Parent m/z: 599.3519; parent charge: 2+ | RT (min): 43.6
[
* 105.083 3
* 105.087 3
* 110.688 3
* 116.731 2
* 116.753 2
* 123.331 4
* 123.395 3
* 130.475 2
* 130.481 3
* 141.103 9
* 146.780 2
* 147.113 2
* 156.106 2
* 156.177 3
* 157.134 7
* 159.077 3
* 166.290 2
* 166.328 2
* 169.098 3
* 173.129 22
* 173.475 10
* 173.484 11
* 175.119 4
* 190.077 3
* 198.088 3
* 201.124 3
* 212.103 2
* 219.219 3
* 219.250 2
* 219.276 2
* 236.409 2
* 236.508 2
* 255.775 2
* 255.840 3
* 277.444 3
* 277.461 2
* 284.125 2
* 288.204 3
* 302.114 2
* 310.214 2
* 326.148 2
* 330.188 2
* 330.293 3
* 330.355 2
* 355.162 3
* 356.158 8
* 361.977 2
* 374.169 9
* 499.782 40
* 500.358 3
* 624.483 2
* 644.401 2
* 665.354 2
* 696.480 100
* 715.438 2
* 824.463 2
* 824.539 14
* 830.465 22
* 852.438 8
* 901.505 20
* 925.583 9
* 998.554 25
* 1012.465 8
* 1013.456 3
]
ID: ASNTQPVLVLR, confident, 99%
Modified residues: none
Calculated mass: 1196.6877 Da
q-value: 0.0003
Protein match: Phosphomannomutase (DVU_0685, Q72E93)
Measured neutral mass: 1196.689 Da
Order taken from the database: A1-S2, P6-V7, L8-V9
Ions assigned: 696.48 [y6]; 824.54 [y7]; 925.58 [y8]; 374.17 [b4]; 356.16 [b4-H2O]; 175.12 [y1]; 500.36 [y4]; 288.20 [y2]; 159.08 [b2]; 310.21 [internal PVL]
Further peaks fit a co-eluting peptide: TVPADALEVGVK (2+, m/z 599.84): 147.11 [y1]; 201.12 [b2]; 644.40 [y6]; 715.44 [y7]; 830.47 [y8]; 901.51 [y9]; 998.55 [y10]

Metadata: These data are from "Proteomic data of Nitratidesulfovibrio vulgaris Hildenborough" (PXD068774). Organism of origin: Nitratidesulfovibrio vulgaris str. Hildenborough. Sample details: strain: Hildenborough DSM 644; material: whole cell pellet; treatment: no sulfamethoxazole; dose: 0 µM; medium: hydrogen, acetate, sulfate; time: day 31, late stationary phase; extract: tryptic digest of crude extract. Peptides were produced with trypsin as the protease. The fragmentation method was HCD, and the measurements were made on Orbitrap Fusion.